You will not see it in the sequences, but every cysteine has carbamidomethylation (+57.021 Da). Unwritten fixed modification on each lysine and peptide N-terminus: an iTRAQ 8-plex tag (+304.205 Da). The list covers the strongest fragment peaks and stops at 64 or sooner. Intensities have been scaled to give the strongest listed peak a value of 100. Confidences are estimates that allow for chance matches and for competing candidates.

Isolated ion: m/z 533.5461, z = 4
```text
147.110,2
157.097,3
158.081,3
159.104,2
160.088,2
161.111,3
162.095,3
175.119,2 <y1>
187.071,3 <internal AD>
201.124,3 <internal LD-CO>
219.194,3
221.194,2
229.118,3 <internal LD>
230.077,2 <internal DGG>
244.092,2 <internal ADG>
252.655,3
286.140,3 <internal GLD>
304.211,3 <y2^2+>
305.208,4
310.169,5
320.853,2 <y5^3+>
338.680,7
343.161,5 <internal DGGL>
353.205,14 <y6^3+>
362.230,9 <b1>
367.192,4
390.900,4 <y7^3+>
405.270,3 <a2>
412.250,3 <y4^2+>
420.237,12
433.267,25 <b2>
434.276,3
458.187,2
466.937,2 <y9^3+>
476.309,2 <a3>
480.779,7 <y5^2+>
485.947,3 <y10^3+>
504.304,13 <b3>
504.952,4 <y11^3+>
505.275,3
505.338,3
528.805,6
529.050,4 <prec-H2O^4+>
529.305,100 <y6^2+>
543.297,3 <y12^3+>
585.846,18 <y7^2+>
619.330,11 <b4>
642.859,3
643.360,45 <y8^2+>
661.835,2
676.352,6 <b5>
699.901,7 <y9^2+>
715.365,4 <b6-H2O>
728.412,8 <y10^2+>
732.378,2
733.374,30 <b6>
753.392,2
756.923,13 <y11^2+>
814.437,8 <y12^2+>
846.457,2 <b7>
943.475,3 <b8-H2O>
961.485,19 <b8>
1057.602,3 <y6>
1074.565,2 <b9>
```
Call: GAADGGLDIPHSEKR [0.99]
Calculated monoisotopic mass: 2130.1643 Da; Mass error: -4.2 ppm; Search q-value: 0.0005; From protein: Large ribosomal subunit protein uL18 C-terminal eukaryotes domain-containing protein (PTTT1_LOCUS2792, A0A8J9RYD6); Protein's organism: Phaeodactylum tricornutum; Residues whose order the peaks leave open: S12-E13

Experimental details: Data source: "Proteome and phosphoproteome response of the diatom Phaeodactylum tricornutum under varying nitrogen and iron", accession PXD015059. Sample: Phaeodactylum tricornutum. Recorded for this sample: material: cells. Protein digestion was performed with trypsin. Which instrument? LTQ Orbitrap Velos.